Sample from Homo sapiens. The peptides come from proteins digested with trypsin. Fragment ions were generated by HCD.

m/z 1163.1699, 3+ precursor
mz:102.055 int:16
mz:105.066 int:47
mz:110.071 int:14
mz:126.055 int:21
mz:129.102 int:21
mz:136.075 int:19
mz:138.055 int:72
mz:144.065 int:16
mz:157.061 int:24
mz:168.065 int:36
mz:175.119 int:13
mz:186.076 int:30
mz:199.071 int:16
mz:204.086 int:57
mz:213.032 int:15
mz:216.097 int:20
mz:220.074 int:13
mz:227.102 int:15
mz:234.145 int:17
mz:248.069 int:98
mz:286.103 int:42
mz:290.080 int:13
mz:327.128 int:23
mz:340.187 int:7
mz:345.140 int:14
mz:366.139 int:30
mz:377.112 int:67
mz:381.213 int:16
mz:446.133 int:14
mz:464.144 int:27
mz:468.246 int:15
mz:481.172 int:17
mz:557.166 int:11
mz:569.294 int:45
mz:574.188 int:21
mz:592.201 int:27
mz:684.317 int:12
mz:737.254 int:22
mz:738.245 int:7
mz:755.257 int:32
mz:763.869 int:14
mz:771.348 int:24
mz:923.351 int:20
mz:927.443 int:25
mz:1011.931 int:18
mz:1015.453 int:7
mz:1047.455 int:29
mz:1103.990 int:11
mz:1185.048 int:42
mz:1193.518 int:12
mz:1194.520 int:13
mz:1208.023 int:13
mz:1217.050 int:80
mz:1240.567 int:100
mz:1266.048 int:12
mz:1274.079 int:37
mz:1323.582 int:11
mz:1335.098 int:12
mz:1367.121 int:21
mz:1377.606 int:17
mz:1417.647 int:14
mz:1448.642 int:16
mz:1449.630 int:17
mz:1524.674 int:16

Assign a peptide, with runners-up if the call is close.
- SC(cam)ESQYSVNPELATM(ox)SYFHPSEGVSDTSFSK - very strong, 99%

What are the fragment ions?
102.055 = E immonium | 110.071 = H immonium | 129.102 = y(1)-H2O | 136.075 = Y immonium | 216.097 = internal SQ | 220.074 = a(2) | 227.102 = internal PE | 234.145 = y(2) | 248.069 = b(2) | 290.080 = internal C(cam)E | 327.128 = internal ESQ-H2O | 340.187 = internal PEL | 345.140 = internal ESQ | 377.112 = b(3) | 381.213 = y(3) | 446.133 = b(4)-H2O | 464.144 = b(4) | 468.246 = y(4) | 569.294 = y(5) | 574.188 = b(5)-H2O | 592.201 = b(5) | 684.317 = y(6) | 737.254 = b(6)-H2O | 738.245 = b(6)-NH3 | 755.257 = b(6) | 771.348 = y(7) | 923.351 = b(8)-H2O | 927.443 = y(9) | 1011.931 = y(18) 2+ | 1015.453 = y(19)-CH4SO 2+ | 1047.455 = y(19) 2+ | 1103.990 = y(20) 2+ | 1185.048 = y(22)-CH4SO 2+ | 1208.023 = b(21)-NH3 2+ | 1217.050 = y(22) 2+ | 1240.567 = y(12) | 1274.079 = y(23) 2+ | 1323.582 = y(24) 2+ | 1367.121 = y(25) 2+ | 1377.606 = y(13) | 1448.642 = y(26) 2+ | 1524.674 = y(14)

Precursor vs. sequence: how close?
The m/z calculates to 1163.1695, so the error is +0.3 ppm.

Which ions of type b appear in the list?
b2, b3, b4, b5 and b6.

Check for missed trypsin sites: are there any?
Missed cleavages: none.